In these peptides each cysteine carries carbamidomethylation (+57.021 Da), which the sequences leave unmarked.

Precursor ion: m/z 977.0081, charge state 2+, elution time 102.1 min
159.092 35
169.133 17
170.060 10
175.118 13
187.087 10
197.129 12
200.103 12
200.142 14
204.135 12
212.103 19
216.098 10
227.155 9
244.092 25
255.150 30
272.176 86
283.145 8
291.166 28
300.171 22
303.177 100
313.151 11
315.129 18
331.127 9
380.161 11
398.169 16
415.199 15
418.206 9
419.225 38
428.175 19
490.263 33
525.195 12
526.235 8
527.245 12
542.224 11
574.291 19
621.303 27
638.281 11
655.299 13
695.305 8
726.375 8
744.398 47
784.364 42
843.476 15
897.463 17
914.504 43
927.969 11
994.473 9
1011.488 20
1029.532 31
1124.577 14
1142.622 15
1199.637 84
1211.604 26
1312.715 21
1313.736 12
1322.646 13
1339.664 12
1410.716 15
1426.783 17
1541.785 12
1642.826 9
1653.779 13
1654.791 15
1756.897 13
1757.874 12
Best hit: VPNTDNLGLDAVGLGVDQR, 0.99
PTMs: none
Molecular formula: C82H137N25O30
Calculated mass: 1951.9963 Da
Mass error: +2.7 ppm
Bond coverage: 15 of 18
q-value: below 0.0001
Species: Cupriavidus metallidurans
Observed mass: 1952.002 Da
Stretches of unproven order: V1-P2, G13-L14, G15-V16
Assignments: 169.133 a2; 175.118 y1; 197.129 b2; 303.177 y2; 313.151 int PNT; 331.127 int NTD; 418.206 y3; 428.175 int PNTD; 527.245 b5; 542.224 int PNTDN; 574.291 y5; 655.299 int PNTDNL; 726.375 y7-H2O; 744.398 y7; 843.476 y8; 897.463 y9-NH3; 914.504 y9; 1029.532 y10; 1142.622 y11; 1199.637 y12; 1312.715 y13; 1426.783 y14; 1541.785 y15; 1642.826 y16; 1756.897 y17
Likely co-fragmented peptide: WIDQAQSLNIYMAGASGK/2 at m/z 976.98, with 204.135 y2; 291.166 y3; 300.171 b2; 415.199 b3; 419.225 y5; 490.263 y6; 621.303 y7; 784.364 y8; 1011.488 y10; 1124.577 y11; 1211.604 y12; 1339.664 y13; 1653.779 y16

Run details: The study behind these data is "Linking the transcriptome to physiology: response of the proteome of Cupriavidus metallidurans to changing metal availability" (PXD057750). Species of origin: Cupriavidus metallidurans CH34. Conditions of this sample: medium: Tris-buffered mineral salt medium with sodium gluconate. The proteins were cleaved with trypsin. Spectra from Orbitrap Exploris 480, fragmentation method HCD.